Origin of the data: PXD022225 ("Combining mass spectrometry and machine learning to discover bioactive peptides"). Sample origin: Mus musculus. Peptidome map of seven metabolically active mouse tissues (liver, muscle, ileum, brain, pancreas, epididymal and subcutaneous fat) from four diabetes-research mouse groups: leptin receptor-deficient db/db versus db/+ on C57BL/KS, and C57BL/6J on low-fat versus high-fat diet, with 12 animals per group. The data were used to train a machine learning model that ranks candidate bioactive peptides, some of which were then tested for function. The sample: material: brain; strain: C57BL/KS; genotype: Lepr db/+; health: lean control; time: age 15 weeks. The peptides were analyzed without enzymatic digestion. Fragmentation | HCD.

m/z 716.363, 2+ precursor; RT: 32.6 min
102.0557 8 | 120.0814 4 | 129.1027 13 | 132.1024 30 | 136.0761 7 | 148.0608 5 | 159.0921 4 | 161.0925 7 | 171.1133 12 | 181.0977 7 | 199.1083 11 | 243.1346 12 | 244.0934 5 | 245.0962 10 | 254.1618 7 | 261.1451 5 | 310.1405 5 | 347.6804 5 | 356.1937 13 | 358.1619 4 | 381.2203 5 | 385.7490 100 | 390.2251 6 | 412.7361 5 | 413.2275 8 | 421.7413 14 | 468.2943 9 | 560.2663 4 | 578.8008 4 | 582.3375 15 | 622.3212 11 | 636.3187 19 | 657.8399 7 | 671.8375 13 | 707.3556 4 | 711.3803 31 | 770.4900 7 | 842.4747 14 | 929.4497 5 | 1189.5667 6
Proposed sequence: PTESKKDEWGLAA [strong, 90%]
Elemental formula: C63H98N16O22
Calculated mass: 1430.7042 Da
Matched intensity: 20%
Protein: Microtubule-associated protein 2 (Map2, P20357)
Location: 268-280
Observed mass: 1430.711 Da
Order not shown by the fragments: P1-T2, E3-L11
Fragment matches:
imm(E): 102.06
imm(W): 159.09
y2: 161.09
a2: 171.11
b2-H2O: 181.10
b2: 199.11
b3-H2O: 310.14
b11++: 636.32
b12++: 671.84
precursor-H2O++: 707.36